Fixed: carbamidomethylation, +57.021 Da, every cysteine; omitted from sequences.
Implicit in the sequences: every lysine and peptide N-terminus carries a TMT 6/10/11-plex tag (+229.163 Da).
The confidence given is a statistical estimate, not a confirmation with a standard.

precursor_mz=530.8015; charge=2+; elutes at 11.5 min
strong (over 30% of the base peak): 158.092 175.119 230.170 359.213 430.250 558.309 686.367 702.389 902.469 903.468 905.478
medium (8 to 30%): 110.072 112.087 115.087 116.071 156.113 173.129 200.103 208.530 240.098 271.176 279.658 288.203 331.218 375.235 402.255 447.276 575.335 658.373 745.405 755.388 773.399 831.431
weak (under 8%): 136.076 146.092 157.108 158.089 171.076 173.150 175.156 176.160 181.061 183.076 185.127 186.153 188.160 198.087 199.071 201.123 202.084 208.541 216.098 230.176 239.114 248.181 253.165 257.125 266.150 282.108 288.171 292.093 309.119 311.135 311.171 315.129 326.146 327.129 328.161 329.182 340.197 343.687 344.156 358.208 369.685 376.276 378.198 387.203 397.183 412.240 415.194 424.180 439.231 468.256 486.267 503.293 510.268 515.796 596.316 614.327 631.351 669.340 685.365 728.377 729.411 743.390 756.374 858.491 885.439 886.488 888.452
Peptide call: EAQQSLR, probability 99%
Precursor mass error: +0.8 ppm
Backbone bonds with an ion: 6 of 6
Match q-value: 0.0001
Measured neutral mass: 1059.588 Da
Order not shown by the fragments: none
Peak identities: imm. R-NH3 = 112.087 | y1-H2O = 157.108 | y1-NH3 = 158.092 | int(SL-CO) = 173.129 | y1 = 175.119 | int(QS-H2O) = 198.087 | int(AQ) = 200.103 | int(SL) = 201.123 | int(QS) = 216.098 | intact tag = 230.170 | int(QQ) = 257.125 | y2-NH3 = 271.176 | y2 = 288.203 | int(QSL-H2O) = 311.171 | int(QQS-H2O) = 326.146 | int(AQQ) = 328.161 | int(QSL) = 329.182 | a1 = 331.218 | int(QQS) = 344.156 | y3-NH3 = 358.208 | b1 = 359.213 | y3 = 375.235 | a2 = 402.255 | b2-H2O = 412.240 | int(AQQS) = 415.194 | b2 = 430.250 | y4-NH3 = 486.267 | y4 = 503.293 | b3 = 558.309 | y5-NH3 = 614.327 | y5 = 631.351 | a4 = 658.373 | b4-NH3 = 669.340 | y6-NH3 = 685.365 | b4 = 686.367 | y6 = 702.389 | a5 = 745.405 | b5-H2O = 755.388 | b5-NH3 = 756.374 | b5 = 773.399 | a6 = 858.491 | b6 = 886.488

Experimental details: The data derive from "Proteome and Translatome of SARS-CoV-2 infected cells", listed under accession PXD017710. The sample originates from Homo sapiens. Sample details: run type: fraction series; material: cells; fraction: 1. The peptides result from digestion with trypsin. The measurements used Q Exactive HF as the mass spectrometer and HCD for fragmentation.